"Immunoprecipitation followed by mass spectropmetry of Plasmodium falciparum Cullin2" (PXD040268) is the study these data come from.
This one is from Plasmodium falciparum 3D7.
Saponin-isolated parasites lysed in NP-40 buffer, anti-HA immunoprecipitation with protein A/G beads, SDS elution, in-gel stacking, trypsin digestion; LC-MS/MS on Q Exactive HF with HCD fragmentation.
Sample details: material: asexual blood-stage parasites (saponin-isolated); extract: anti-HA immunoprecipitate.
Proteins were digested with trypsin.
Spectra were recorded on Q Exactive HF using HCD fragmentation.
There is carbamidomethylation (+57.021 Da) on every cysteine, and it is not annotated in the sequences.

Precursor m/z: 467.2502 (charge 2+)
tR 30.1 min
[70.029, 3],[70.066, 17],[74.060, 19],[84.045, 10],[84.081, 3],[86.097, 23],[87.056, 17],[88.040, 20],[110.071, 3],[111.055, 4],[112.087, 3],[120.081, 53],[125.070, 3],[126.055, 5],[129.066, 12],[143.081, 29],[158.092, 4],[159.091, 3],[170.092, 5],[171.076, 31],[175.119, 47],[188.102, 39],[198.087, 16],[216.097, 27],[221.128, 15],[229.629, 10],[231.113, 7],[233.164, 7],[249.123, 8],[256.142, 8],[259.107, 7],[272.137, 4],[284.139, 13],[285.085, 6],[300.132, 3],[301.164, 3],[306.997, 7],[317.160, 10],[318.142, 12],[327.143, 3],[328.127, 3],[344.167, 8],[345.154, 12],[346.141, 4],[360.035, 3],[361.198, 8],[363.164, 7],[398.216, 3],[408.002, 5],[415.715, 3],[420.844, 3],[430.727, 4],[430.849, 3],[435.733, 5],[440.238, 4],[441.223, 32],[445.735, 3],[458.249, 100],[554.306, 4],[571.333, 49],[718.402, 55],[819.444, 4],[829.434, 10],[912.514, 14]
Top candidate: NTFLPWR
Assignment confidence: 99%
Also possible: none in contention
Modifications: none
Molecular formula: C45H64N12O10
Precursor mass error: -1.1 ppm
Explained intensity: 70%
Bond coverage: 6 of 6
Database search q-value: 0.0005
Protein's organism: Plasmodium falciparum
Residues whose order the peaks leave open: none
Annotation:
[70.029, 3] none,[70.066, 17] Imm-P,[74.060, 19] Imm-T,[84.045, 10] none,[84.081, 3] none,[86.097, 23] Imm-L/I,[87.056, 17] a1,[88.040, 20] none,[110.071, 3] none,[111.055, 4] none,[112.087, 3] Imm-R-NH3,[120.081, 53] Imm-F,[125.070, 3] none,[126.055, 5] none,[129.066, 12] none,[143.081, 29] none,[158.092, 4] y1-NH3,[159.091, 3] Imm-W,[170.092, 5] none,[171.076, 31] none,[175.119, 47] y1,[188.102, 39] a2,[198.087, 16] b2-H2O,[216.097, 27] b2,[221.128, 15] int TF-CO,[229.629, 10] none,[231.113, 7] int TF-H2O,[233.164, 7] none,[249.123, 8] int TF,[256.142, 8] int PW-CO,[259.107, 7] none,[272.137, 4] none,[284.139, 13] int PW,[285.085, 6] none,[300.132, 3] none,[301.164, 3] none,[306.997, 7] none,[317.160, 10] none,[318.142, 12] none,[327.143, 3] none,[328.127, 3] none,[344.167, 8] y2-NH3,[345.154, 12] b3-H2O,[346.141, 4] b3-NH3,[360.035, 3] none,[361.198, 8] y2,[363.164, 7] b3,[398.216, 3] none,[408.002, 5] none,[415.715, 3] none,[420.844, 3] none,[430.727, 4] none,[430.849, 3] none,[435.733, 5] none,[440.238, 4] y3-H2O,[441.223, 32] y3-NH3,[445.735, 3] none,[458.249, 100] y3,[554.306, 4] y4-NH3,[571.333, 49] y4,[718.402, 55] y5,[819.444, 4] y6,[829.434, 10] none,[912.514, 14] none